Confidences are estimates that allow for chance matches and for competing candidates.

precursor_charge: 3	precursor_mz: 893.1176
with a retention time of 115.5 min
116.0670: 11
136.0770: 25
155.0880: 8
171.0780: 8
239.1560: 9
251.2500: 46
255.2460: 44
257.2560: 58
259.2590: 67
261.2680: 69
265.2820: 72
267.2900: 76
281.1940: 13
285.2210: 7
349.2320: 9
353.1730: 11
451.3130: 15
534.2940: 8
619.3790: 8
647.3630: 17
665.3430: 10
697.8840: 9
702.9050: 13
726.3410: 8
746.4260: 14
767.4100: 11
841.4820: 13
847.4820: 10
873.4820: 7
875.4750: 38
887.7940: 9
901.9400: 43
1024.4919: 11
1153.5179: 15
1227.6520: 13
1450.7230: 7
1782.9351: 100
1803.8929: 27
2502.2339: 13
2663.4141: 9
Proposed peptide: [TMTpro]-DNLVEPPASPTVESTGLAC[Carbamidomethyl]PYR (fairly high, 90%)
Molecular formula: C110[13C]7H186N28[15N]2O39S
Calculated mass: 2676.3390 Da
Error: -3.0 ppm
Intensity explained: 22%
Bonds covered: 7 of 21
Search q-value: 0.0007
Species: Cricetulus griseus
Fragment ions: 1024.49 (y_9) | 1153.52 (y_10) | 1450.72 (y_13) | 901.94 (y_17++) | 534.29 (b_2) | 647.36 (b_3) | 746.43 (b_4) | 875.48 (b_5) | 1227.65 (b_9) | 619.38 (a_3) | 847.48 (a_5) | 136.08 (immonium Y)

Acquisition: Species of origin: Cricetulus griseus. Recorded for this sample: run type: fraction series; strain: CHO-K1 GS; material: cells; extract: tryptic peptides, high pH reversed-phase fraction; fraction: fraction 2. Protease for the digest: trypsin. Spectra were acquired on timsTOF Pro.